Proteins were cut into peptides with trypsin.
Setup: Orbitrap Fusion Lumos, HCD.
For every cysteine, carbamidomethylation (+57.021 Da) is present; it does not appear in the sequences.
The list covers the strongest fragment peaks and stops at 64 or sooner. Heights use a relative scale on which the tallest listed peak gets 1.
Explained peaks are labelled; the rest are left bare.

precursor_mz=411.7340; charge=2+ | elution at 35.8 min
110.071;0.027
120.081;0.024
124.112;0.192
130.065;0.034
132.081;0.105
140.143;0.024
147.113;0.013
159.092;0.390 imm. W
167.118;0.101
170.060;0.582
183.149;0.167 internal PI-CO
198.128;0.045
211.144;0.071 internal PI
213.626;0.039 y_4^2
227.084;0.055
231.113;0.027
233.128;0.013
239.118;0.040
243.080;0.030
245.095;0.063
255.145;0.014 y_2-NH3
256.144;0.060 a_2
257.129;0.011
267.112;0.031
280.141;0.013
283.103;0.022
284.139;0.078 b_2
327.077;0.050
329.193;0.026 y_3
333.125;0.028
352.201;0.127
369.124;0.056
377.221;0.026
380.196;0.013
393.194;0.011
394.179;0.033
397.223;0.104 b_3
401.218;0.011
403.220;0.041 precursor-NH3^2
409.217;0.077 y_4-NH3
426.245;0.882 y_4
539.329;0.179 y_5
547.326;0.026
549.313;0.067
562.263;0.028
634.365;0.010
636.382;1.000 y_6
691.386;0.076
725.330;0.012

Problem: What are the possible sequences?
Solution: WPIPGPR - 95%

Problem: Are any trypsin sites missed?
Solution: None.

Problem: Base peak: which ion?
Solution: The peak at m/z 636.382 is y_6: the last 6 residues (PIPGPR), charge 1+.

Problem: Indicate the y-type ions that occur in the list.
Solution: y3, y4, y5 and y6.

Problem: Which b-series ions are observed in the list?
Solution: b2 and b3.